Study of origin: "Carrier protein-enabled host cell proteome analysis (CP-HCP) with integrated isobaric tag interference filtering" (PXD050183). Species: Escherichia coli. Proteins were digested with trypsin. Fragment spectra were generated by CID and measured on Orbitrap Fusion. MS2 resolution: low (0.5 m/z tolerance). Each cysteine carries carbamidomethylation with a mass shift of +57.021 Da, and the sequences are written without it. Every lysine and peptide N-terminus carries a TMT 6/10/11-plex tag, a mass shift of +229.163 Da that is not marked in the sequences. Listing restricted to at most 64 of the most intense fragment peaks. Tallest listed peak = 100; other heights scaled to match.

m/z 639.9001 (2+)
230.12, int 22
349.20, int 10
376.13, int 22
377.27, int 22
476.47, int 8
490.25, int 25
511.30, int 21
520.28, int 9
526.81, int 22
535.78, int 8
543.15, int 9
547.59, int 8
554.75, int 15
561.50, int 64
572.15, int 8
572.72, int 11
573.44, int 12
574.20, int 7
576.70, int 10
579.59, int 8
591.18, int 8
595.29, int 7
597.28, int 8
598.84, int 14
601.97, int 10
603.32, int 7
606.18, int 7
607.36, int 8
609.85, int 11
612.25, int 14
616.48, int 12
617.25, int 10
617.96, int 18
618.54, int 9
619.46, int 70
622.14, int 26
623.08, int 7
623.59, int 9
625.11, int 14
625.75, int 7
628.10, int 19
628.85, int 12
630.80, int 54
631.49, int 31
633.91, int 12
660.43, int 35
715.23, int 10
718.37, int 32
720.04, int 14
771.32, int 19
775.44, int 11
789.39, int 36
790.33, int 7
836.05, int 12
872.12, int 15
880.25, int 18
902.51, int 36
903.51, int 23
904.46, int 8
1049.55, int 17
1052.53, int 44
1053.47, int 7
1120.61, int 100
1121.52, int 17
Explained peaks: y1 376.13, y3 619.46, y5 789.39, y6 902.51, b4 660.43, a1 349.20, y2 or b2 490.25, b5-H2O or y5-H2O 771.32, prec-H2O++ 630.80, y5 13C 790.33
Proposed peptide: FLGLENK (highly likely)
Mods: only the fixed ones
Calculated mass: 1277.7749 Da
Mass error: +8.4 ppm
Share of listed intensity explained: 27%
Backbone bonds with an ion: 4 of 6
Organism: Escherichia coli
Neutral mass: 1277.786 Da
Order taken from the database: G3-L4, E5-N6